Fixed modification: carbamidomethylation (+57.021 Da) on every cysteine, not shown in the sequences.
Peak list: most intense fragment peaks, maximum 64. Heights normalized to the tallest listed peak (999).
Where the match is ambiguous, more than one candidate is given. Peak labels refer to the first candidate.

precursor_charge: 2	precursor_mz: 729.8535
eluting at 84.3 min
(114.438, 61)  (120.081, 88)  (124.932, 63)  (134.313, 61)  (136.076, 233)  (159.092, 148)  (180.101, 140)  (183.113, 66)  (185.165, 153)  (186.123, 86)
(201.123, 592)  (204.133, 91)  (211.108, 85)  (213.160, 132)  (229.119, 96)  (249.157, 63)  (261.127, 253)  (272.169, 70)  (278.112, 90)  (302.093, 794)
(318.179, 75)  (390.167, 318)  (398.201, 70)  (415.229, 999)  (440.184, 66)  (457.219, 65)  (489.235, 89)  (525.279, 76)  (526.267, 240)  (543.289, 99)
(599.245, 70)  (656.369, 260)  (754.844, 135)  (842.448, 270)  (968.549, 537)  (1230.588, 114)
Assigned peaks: 204.13 [y2 +GK], 318.18 [y3 +N], 415.23 [y4 +P], 543.29 [y5 +Q], 656.37 [y6 +L], 842.45 [y7 +W], 1230.59 [y10 +SDW], 229.12 [b2 +EV], 186.12 [y2-H2O], 398.20 [y4-NH3], 526.27 [y5-NH3], 211.11 [b2-H2O], 599.25 [b5-H2O], 201.12 [a2], 525.28 [internal-WLQP], 159.09 [immonium W]
Peptide: EVSDWWLQPNGK 99%
Modified residues: none; Molecular formula: C67H95N17O20; Mass error: -1.0 ppm; Explained intensity: 49%; Backbone bonds with an ion: 7 of 11; Protein match: NADPH:quinone reductase (BSQ49_00850, A0A3Q8C8G1); Location: 250-261; Species: Liquorilactobacillus hordei; Observed mass: 1457.692 Da; Order not fixed by the main ion series: E1-V2, S3-W5, G11-K12

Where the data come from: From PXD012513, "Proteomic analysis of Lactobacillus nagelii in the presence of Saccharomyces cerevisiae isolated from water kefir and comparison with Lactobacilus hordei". Label-free proteomics of water kefir lactic acid bacteria (Lactobacillus nagelii and Lactobacillus hordei) grown alone or in co-culture with Saccharomyces cerevisiae, to predict metabolic exchange between bacteria and yeast. Cultures were grown in water kefir medium for 10 h in triplicate; this dataset holds a single-culture L. hordei run. The proteins underwent trypsin digestion. For these measurements the instrument was Q Exactive HF and fragmentation was done by HCD.